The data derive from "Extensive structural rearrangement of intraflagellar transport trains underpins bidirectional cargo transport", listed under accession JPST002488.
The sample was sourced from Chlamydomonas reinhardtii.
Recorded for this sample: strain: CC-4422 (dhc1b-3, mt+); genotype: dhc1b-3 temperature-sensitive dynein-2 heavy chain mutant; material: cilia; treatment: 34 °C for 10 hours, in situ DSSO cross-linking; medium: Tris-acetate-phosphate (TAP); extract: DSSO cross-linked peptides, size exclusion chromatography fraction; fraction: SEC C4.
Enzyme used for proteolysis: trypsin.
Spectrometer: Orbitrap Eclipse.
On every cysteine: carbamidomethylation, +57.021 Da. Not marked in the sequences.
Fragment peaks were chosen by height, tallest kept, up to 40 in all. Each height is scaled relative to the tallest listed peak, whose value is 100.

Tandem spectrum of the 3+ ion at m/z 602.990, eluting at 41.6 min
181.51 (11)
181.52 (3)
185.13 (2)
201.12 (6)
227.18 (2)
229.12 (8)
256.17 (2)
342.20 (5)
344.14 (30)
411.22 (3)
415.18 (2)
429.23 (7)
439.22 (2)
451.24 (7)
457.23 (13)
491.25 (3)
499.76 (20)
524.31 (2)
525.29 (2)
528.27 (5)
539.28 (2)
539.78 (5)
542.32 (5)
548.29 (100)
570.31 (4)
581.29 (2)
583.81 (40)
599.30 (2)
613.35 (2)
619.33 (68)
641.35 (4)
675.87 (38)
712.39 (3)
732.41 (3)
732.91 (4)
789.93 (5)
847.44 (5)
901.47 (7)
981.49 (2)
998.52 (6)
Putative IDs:
  LDDLLAAPPPSSAMRPR (almost certain)
Mods: none
Molecular formula: C78H131N23O24S
Share of listed intensity explained: 93%
Backbone bonds with an ion: 9 of 16
From protein: Uncharacterized protein (CHLRE_06g305400v5, A0A2K3DRA4)
Precursor neutral mass: 1805.948 Da
Matched peaks: [(185.13, "internal-LA"), (201.12, "a2"), (227.18, "internal-LL"), (229.12, "b2"), (256.17, "internal-LAA"), (342.20, "internal-DLL"), (344.14, "b3"), (429.23, "a4"), (439.22, "b4-H2O"), (451.24, "y8++"), (457.23, "b4"), (491.25, "y9-NH3++"), (499.76, "y9++"), (539.28, "y10-H2O++"), (539.78, "y10-NH3++"), (542.32, "a5"), (548.29, "y10++"), (570.31, "b5"), (583.81, "y11++"), (613.35, "a6"), (619.33, "y12++"), (641.35, "b6"), (675.87, "y13++"), (712.39, "b7"), (732.41, "y14++"), (732.91, "y14++ isotope"), (789.93, "y15++"), (847.44, "y16++"), (901.47, "y8"), (981.49, "y9-NH3"), (998.52, "y9")]